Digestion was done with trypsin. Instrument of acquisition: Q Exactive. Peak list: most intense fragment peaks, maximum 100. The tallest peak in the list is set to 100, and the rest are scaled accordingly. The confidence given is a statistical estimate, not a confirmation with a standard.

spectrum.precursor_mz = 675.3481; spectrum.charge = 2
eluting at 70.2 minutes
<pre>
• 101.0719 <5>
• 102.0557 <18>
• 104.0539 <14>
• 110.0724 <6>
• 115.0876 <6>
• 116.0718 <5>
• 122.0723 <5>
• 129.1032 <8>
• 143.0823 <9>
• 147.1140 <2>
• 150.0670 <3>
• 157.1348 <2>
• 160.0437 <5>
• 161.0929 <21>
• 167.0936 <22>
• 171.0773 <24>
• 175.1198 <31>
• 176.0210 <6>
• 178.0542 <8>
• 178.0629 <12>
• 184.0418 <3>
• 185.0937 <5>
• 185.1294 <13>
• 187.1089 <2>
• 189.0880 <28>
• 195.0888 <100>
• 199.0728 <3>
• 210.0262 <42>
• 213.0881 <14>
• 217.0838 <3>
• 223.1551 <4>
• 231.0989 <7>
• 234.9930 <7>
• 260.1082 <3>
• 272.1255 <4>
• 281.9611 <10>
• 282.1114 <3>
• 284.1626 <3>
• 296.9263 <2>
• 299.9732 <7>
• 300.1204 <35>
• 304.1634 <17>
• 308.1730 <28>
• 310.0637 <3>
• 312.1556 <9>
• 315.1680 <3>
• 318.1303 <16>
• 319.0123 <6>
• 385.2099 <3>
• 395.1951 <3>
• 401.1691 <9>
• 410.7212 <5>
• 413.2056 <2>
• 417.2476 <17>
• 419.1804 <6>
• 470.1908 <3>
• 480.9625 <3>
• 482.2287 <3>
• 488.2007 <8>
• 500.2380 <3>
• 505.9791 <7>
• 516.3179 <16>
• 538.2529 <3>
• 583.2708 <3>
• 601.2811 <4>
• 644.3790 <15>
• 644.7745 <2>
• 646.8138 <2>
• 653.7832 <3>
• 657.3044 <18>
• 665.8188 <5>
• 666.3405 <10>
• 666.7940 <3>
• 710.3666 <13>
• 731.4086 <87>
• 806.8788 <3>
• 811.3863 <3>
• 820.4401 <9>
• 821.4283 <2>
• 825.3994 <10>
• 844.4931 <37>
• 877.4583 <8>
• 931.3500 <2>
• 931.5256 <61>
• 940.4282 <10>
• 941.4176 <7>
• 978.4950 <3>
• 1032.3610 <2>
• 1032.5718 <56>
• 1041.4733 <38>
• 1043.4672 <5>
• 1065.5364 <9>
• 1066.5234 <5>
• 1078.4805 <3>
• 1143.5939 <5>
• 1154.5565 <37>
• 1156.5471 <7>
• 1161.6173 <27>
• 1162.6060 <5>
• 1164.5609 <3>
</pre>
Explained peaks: y1 at 175.1198; y2 at 304.1634; y3 at 417.2476; y4 at 516.3179; y5 at 644.3790; y6 at 731.4086; y7 at 844.4931; y8 at 931.5256; y9 at 1032.5718; y10 at 1161.6173; b2 at 189.0880; b3 at 318.1303; b4 at 419.1804; b2-H2O at 171.0773; b3-H2O at 300.1204; b4-H2O at 401.1691; b5-H2O at 488.2007; b6-H2O at 601.2811; a2 at 161.0929; precursor-H2O²⁺ at 666.3405; int. SE-H2O at 199.0728; int. ET-H2O at 213.0881; int. SE at 217.0838; int. ET at 231.0989; int. SQV at 315.1680; imm. Q at 101.0719; imm. E at 102.0557
Likeliest peptide: TSETSLSQVIER (0.99)
Modifications: none; Molecular formula: C55H96N16O23; Theoretical neutral mass: 1348.6834 Da; Mass error: -1.3 ppm; Bond coverage: 10 of 11; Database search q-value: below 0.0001; Neutral mass: 1348.682 Da; Order not shown by the fragments: T1-S2
Apparently also in the isolation window: GHLTDDC[Carbamidomethyl]VLYR (2+, m/z 674.82): b2 at 195.0888; b3 at 308.1730; y5 at 710.3666; y6 at 825.3994; y7 at 940.4282; y8 at 1041.4733; y9 at 1154.5565